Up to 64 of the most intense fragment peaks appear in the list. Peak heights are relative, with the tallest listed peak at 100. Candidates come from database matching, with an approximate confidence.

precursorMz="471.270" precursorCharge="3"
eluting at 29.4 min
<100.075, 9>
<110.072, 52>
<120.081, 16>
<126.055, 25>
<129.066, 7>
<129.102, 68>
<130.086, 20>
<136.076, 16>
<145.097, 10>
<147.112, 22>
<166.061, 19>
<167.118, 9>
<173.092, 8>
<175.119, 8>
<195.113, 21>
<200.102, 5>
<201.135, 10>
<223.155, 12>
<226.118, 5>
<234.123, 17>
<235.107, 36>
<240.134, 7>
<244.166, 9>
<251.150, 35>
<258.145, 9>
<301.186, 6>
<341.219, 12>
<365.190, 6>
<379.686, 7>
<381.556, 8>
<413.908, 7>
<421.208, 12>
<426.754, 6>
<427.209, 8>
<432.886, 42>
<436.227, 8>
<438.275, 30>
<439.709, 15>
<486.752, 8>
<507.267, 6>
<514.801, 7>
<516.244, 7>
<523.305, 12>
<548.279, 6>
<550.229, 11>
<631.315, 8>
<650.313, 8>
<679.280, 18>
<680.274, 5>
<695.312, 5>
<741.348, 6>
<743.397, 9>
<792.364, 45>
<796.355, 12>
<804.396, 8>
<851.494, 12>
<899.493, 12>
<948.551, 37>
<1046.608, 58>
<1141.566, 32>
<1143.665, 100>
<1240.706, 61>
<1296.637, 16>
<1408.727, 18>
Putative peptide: ATPPPPPSTKPPPK
Probability: 0.99
Share of listed intensity explained: 22%; Backbone bonds with an ion: 9 of 13; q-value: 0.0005; Organism: Drosophila melanogaster; Stretches of unproven order: A1-T2, P7-K10
Assigned peaks: 129.102 (y1-H2O), 948.551 (y9), 438.275 (y4), 147.112 (y1), 130.086 (y1-NH3), 341.219 (y3), 851.494 (y8), 523.305 (y10 2+), 145.097 (a2), 244.166 (y2), 381.556 (y11 3+), 173.092 (b2), 413.908 (y12 3+)

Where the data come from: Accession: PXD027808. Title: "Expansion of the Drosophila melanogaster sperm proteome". Derived from Drosophila melanogaster. Sample conditions: strain: w1118; material: sperm from seminal vesicles; time: 7 days old; medium: cornmeal medium. Digested with trypsin. MS instrument: Q Exactive.